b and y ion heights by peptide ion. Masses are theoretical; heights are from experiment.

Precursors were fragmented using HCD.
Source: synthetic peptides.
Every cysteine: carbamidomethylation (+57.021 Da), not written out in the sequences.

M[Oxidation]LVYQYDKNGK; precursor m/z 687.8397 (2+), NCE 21
(147.113,43) y1
(204.134,98) y2
(261.127,587) b2
(318.177,120) y3
(360.195,1000) b3
(446.272,293) y4
(508.246,65) y8(2+)
(523.258,130) b4
(557.780,217) y9(2+)
(561.299,76) y5
(614.322,65) y10(2+)
(651.317,98) b5
(724.362,261) y6
(814.380,33) b6
(852.421,250) y7
(929.407,141) b7
(1015.484,913) y8
(1057.502,43) b8
(1114.553,359) y9
(1171.545,54) b9
(1227.637,22) y10
(1228.567,43) b10

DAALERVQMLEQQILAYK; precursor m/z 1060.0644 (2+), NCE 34
(147.113,508) y1
(187.071,143) b2
(258.108,365) b3
(310.176,1000) y2
(371.193,159) b4
(381.213,698) y3
(494.297,667) y4
(507.755,190) b9(2+)
(564.298,222) b10(2+)
(607.381,190) y5
(628.819,333) b11(2+)
(656.336,143) b6
(692.848,270) b12(2+)
(735.440,79) y6
(755.405,222) b7
(756.877,746) b13(2+)
(810.451,111) y13(2+)
(813.419,365) b14(2+)
(863.499,63) y7
(883.463,508) b8
(992.541,63) y8
(1002.551,333) y17(2+)
(1014.504,587) b9
(1127.588,714) b10
(1236.666,32) y10
(1256.630,635) b11
(1384.689,238) b12
(1512.748,111) b13

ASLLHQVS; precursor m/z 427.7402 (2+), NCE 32
(106.050,940) y1
(159.076,1000) b2
(205.118,130) y2
(272.160,130) b3
(333.177,250) y3
(348.706,60) y6(2+)
(392.222,30) y7(2+)
(470.236,960) y4
(522.303,370) b5
(583.320,580) y5
(650.362,870) b6
(696.404,300) y6
(749.430,130) b7
(783.436,430) y7

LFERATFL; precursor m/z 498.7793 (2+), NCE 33
(132.102,430) y1
(261.160,100) b2
(279.170,180) y2
(546.303,90) b4
(607.356,140) y5
(617.341,60) b5
(718.388,580) b6
(736.399,1000) y6
(865.457,340) b7
(883.467,830) y7